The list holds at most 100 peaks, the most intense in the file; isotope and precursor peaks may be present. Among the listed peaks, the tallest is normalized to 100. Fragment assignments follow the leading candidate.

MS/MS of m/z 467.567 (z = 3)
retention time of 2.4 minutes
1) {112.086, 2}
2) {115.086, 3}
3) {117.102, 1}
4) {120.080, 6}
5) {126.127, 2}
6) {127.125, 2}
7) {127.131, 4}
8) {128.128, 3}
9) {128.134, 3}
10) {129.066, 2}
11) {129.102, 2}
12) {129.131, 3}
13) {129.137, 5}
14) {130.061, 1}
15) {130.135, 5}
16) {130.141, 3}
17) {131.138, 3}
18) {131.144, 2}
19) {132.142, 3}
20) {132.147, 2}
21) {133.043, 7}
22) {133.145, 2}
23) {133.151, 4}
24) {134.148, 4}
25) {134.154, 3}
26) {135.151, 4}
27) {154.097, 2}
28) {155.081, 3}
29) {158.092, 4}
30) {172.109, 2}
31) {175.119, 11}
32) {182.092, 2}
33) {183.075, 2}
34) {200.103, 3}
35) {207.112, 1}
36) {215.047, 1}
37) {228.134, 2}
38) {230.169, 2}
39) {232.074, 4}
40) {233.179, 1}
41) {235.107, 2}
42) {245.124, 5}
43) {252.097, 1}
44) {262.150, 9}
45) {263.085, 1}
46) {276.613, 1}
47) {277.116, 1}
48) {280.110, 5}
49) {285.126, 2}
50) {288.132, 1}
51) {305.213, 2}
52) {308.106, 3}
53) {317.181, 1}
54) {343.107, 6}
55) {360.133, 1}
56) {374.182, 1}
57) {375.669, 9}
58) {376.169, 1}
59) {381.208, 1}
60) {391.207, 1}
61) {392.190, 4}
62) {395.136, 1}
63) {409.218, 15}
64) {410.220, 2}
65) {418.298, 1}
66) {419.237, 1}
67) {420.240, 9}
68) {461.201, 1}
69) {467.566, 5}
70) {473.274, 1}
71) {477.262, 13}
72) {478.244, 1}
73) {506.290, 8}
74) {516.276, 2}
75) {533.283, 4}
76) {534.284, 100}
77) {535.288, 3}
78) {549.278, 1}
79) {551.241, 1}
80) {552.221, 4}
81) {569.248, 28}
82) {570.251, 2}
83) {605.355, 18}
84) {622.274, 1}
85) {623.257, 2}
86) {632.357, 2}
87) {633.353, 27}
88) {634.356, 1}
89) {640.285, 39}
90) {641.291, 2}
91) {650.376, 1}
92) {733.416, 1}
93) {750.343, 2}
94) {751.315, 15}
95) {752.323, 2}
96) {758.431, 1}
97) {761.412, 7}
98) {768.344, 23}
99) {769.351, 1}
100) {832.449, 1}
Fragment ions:
  534.284 b3+
  640.285 y5+
  569.248 y4+
  633.353 b4+
  768.344 y6+
  605.355 a4+
  409.218 y3+
  751.315 y6-NH3+
  477.262 b2+
  175.119 y1+
  262.150 y2+
  375.669 y6-H2O++
  420.240 b1+
  506.290 a3+
  761.412 b5+
  133.043 Imm-C(cam)
  120.080 Imm-F
  467.566 parent+++
  130.135 reporter
  245.124 y2-NH3+
  280.110 internal C(cam)F-CO
  129.137 reporter
  133.151 reporter
  135.151 reporter
  392.190 y3-NH3+
  552.221 y4-NH3+
  134.148 reporter
  232.074 internal AC(cam)
  127.131 reporter
  158.092 y1-NH3+
  129.131 reporter
  308.106 internal C(cam)F
  128.128 reporter
  130.141 reporter
  128.134 reporter
  131.138 reporter
  535.288 b3+ M+1
  132.142 reporter
  200.103 internal QA
  134.154 reporter
  132.147 reporter
  112.086 Imm-R-NH3
  127.125 reporter
  305.213 cleaved tag
  235.107 internal FS
  126.127 reporter
  641.291 y5+ M+1
  570.251 y4+ M+1
  131.144 reporter
  172.109 internal QA-CO
  752.323 y6-NH3+ M+1
  133.145 reporter
  285.126 y4++
  516.276 b3-H2O+
  410.220 y3+ M+1
  228.134 internal VQ
  623.257 y5-NH3+
  395.136 internal C(cam)FS
  360.133 internal QAC(cam)
  391.207 y3-H2O+
  634.356 b4+ M+1
  376.169 y6-H2O++ M+1
  207.112 internal FS-CO
  551.241 y4-H2O+
  622.274 y5-H2O+
  769.351 y6+ M+1
  276.613 y4-NH3++
  733.416 a5+
  832.449 b6+
What it could be: {"(tmtpro)-DGGVQAC(cam)FSR": 0.99}
Molecular formula: C52[13C]7H94N16[15N]2O19S | Calculated mass: 1399.6839 Da | Explained intensity: 91% | Backbone bonds with an ion: 9 of 9 | Residues the ladder does not order: none

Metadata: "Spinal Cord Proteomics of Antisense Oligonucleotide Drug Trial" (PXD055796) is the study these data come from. The sample comes from Homo sapiens. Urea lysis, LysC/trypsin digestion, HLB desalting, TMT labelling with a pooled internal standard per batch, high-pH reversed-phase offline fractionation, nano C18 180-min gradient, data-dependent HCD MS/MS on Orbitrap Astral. The sample: run type: fraction series; material: spinal cord tissue; extract: high-pH reversed-phase peptide fraction; fraction: 58. Digest: trypsin. The spectra come from Orbitrap Astral, and fragmentation was by HCD.